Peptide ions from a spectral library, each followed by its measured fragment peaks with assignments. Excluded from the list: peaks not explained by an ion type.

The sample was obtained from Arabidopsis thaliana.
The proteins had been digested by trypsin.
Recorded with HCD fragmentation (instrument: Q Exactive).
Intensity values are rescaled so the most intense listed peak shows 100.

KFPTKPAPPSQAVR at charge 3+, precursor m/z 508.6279
922.513:100% (y9)
377.714:75% (y7++)
657.368:58% (y6)
754.422:53% (y7)
327.203:41% (PTK internal)
230.150:27% (TK internal)
175.119:19% (y1)
199.108:16% (PT internal)
171.113:16% (AV internal)
825.450:14% (y8)
120.081:14% (immonium F)
624.860:12% (y12++)
525.809:11% (y10++)
560.316:11% (y5)
329.189:11% (y6++)
258.160:10% (b2-H2O)
276.171:10% (b2)
169.097:10% (PA internal)
212.141:9% (TK-H2O internal)
737.398:8% (y7-NH3)
245.130:8% (FP internal)
141.102:4% (PA-CO internal)
495.293:4% (PTKPA internal)
158.092:4% (y1-NH3)
1151.659:4% (y11)
345.224:4% (y3)
592.349:3% (PTKPAP internal)
259.144:3% (b2-NH3)
297.192:3% (KPA internal)
474.269:3% (b4)
461.759:3% (y9++)
384.188:3% (PSQA internal)
Chance of being right: 99%

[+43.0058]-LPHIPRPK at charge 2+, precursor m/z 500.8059
497.319:100% (y4)
235.119:74% (PH internal)
610.403:51% (y5)
422.761:40% (y7++)
374.235:30% (y6++)
747.461:26% (y6)
223.155:18% (HI-CO internal)
348.202:16% (PHI internal)
251.150:15% (HI internal)
254.161:12% (PR internal)
129.102:11% (a1)
207.124:9% (PH-CO internal)
844.514:8% (y7)
480.293:6% (y4-NH3)
479.305:4% (y4-H2O)
492.295:4% (p-NH3++)
391.208:4% (b3)
183.148:4% (IP-CO internal)
157.096:3% (b1)
211.143:3% (IP internal)
244.166:3% (y2)
367.246:1% (IPR internal)
400.268:1% (y3)
593.381:1% (y5-NH3)
379.227:1% (b6++)
147.112:1% (y1)
Chance of being right: 85%

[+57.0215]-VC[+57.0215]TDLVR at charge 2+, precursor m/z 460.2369
129.102:100% (a1)
763.377:42% (y6)
603.346:36% (y5)
387.272:23% (y3)
175.119:20% (y1)
502.300:8% (y4)
133.043:7% (immonium C(cam))
257.161:7% (y2-NH3)
377.114:6% (C[+57.0215]TD internal)
289.132:4% (a2)
330.166:4% (TDL internal)
274.189:3% (y2)
157.098:3% (b1)
746.347:3% (y6-NH3)
745.362:3% (b6)
Chance of being right: 90%

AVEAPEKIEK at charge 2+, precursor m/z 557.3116
143.118:100% (a2)
171.113:61% (b2)
743.430:45% (y6)
129.103:29% (y1-H2O)
355.198:25% (PEK internal)
300.156:22% (b3)
943.514:22% (y8)
814.470:20% (y7)
468.285:15% (PEKI internal)
372.220:15% (y6++)
147.113:13% (y1)
227.103:11% (PE internal)
597.326:10% (PEKIE internal)
201.124:9% (VE-CO internal)
389.241:9% (y3)
130.086:7% (y1-NH3)
517.339:7% (y4)
925.503:7% (y8-H2O)
229.118:6% (VE internal)
173.093:6% (EA-CO internal)
258.145:4% (y2-H2O)
426.237:3% (APEK internal)
201.086:3% (EA internal)
463.253:3% (y8-H2O++)
646.375:3% (y5)
363.213:3% (y6-H2O++)
169.097:3% (AP internal)
472.262:3% (y8++)
199.108:3% (PE-CO internal)
276.154:2% (y2)
183.077:2% (EA-H2O internal)
Chance of being right: 99%

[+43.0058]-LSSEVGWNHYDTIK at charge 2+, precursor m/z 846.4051
129.102:100% (a1)
157.097:100% (b1)
1133.538:79% (y9)
147.113:75% (y1)
442.193:64% (b4-H2O)
313.151:59% (b3-H2O)
244.129:47% (b2)
130.086:46% (y1-NH3)
890.436:35% (y7)
639.338:34% (y5)
286.103:32% (SSE-H2O internal)
217.082:28% (SE internal)
776.401:28% (y6)
460.202:27% (b4)
159.091:27% (immonium W)
226.118:26% (b2-H2O)
1232.618:24% (y10)
304.115:16% (SSE internal)
199.070:16% (SE-H2O internal)
616.810:15% (y10++)
1076.513:14% (y8)
567.276:14% (y9++)
361.244:12% (y3)
476.271:11% (y4)
1116.522:10% (y9-NH3)
175.071:10% (SS internal)
260.198:10% (y2)
331.161:9% (b3)
244.108:7% (GW internal)
Chance of being right: 90%

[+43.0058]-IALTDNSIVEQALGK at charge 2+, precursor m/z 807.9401
228.134:100% (b2)
129.102:79% (a1)
157.097:66% (b1)
204.134:29% (y2)
341.218:21% (b3)
645.364:19% (y6)
744.423:19% (y7)
388.257:10% (y4)
317.219:10% (y3)
516.312:8% (y5)
157.133:8% (AL-CO internal)
1173.610:7% (y11)
286.176:7% (ALT internal)
187.144:6% (LT-CO internal)
185.129:6% (AL internal)
215.139:5% (LT internal)
Chance of being right: 90%